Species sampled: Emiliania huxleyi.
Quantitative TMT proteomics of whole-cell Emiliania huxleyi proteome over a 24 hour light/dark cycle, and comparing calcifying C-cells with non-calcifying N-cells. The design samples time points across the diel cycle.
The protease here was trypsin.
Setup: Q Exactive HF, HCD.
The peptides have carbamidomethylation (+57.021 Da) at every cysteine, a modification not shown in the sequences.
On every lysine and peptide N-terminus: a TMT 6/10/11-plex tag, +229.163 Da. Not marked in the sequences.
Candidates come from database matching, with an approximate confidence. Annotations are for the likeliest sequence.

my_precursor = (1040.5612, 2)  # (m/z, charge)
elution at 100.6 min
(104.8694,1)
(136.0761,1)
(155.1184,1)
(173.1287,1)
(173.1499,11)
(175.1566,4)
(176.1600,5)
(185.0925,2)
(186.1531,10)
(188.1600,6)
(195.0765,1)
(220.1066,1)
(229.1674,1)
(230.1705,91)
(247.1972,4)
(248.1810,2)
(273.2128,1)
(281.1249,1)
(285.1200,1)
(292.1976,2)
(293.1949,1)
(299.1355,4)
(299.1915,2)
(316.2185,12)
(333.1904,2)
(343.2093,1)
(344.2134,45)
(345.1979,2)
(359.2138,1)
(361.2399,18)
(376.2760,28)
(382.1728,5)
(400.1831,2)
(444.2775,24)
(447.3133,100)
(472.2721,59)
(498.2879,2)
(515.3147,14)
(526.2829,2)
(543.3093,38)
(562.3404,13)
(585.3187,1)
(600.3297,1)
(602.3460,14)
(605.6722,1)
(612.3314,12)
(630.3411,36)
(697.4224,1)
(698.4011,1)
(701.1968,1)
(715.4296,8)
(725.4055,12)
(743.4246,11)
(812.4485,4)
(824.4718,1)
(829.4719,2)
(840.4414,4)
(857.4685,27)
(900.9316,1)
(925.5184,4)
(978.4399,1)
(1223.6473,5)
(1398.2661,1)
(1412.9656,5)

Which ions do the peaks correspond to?
376.2760 [y1 +K]; 447.3133 [y2 +A]; 562.3404 [y3 +D]; 725.4055 [y4 +Y]; 824.4718 [y5 +V]; 925.5184 [y6 +T]; 1223.6473 [y9 +PSN]; 612.3314 [y9++]; 344.2134 [b1 +N]; 472.2721 [b2 +Q]; 543.3093 [b3 +A]; 630.3411 [b4 +S]; 743.4246 [b5 +L]; 857.4685 [b6 +N]; 526.2829 [b3-NH3]; 840.4414 [b6-NH3]; 316.2185 [a1]; 444.2775 [a2]; 515.3147 [a3]; 602.3460 [a4]; 715.4296 [a5]; 829.4719 [a6]; 185.0925 [internal PS]; 281.1249 [internal NPS-H2O]; 299.1355 [internal NPS]; 400.1831 [internal PSNT]; 136.0761 [immonium Y]; 230.1705 [tag ion]

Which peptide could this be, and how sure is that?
{"NQASLNPSNTVYDAK": 0.99}

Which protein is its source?
Heat shock protein 70 (EMIHUDRAFT_442092, R1F8P6), residues 77 to 91; it is shared, with other genes numbering 1.

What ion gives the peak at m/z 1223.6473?
m/z 1223.6473 is y9: the last 9 residues (PSNTVYDAK), charge 1+.